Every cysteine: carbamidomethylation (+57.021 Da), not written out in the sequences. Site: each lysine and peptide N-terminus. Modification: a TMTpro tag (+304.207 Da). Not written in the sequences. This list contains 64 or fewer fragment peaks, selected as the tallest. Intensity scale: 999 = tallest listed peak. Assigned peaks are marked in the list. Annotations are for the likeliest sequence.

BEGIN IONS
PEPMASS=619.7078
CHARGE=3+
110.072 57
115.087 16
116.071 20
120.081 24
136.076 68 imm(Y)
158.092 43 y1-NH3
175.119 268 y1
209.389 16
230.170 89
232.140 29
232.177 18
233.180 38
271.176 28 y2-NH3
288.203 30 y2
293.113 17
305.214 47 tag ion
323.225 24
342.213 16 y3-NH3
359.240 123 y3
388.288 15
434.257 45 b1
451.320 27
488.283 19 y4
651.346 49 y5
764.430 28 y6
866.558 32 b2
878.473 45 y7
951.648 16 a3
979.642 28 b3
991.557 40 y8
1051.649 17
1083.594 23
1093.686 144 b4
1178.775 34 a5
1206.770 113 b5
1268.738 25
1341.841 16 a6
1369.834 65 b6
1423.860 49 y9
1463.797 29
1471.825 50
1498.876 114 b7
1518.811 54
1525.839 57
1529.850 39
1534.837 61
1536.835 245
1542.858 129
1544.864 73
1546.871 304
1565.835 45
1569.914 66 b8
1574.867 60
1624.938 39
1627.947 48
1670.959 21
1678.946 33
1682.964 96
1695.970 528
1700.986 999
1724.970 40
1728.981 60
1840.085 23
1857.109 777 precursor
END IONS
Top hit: EKLNIYEALR (very high)
Chemical formula: C72[13C]14H143N17[15N]4O23
Intensity explained: 40%
Backbone bonds with an ion: 9 of 9

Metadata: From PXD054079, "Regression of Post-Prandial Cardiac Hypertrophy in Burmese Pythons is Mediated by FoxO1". The sample was obtained from Python bivittatus. The sample: material: heart ventricle tissue; mixed: pooled feeding timepoints (TMT multiplex). Proteins were proteolysed with trypsin. The instrument used was Q Exactive HF-X. Note that fragments of known charge are reported as if singly charged.